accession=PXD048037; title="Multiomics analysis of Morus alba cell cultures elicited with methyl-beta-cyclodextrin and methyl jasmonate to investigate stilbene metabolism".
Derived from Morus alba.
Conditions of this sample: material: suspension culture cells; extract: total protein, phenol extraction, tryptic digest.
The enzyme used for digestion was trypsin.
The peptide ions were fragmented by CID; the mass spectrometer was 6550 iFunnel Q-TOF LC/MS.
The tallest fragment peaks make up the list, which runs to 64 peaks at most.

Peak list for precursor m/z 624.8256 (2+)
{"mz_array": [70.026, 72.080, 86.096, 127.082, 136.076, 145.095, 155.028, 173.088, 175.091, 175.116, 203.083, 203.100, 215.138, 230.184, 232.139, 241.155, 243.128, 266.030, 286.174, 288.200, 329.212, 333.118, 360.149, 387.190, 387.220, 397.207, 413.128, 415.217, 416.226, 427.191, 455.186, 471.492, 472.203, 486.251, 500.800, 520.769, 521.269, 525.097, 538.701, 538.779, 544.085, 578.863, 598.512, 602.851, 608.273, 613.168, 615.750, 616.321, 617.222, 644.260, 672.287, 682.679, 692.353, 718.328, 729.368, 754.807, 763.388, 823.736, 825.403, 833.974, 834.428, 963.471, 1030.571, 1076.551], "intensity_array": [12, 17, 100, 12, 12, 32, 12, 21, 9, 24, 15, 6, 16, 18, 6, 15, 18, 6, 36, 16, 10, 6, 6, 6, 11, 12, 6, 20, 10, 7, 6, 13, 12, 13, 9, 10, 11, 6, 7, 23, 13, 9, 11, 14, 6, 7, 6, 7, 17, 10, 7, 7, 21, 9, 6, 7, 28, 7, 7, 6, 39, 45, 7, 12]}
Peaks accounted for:
86.096 imm L/I
145.095 a2
175.116 y1
286.174 b3
288.200 y2
387.220 a4
397.207 b4-H2O
415.217 b4
486.251 b5
538.779 y9²⁺
692.353 y5
763.388 y6
834.428 y7
963.471 y8
1076.551 y9
Likeliest peptide: TAIEAAC[+57.0215]MLLR
Est. probability: 0.99
Modifications: carbamidomethylation on C7; Molecular formula: C52H93N15O16S2; Error: +0.0 ppm; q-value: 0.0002; Protein match: T-complex protein 1 subunit gamma (L484_020407, W9RFH2); Precursor neutral mass: 1247.637 Da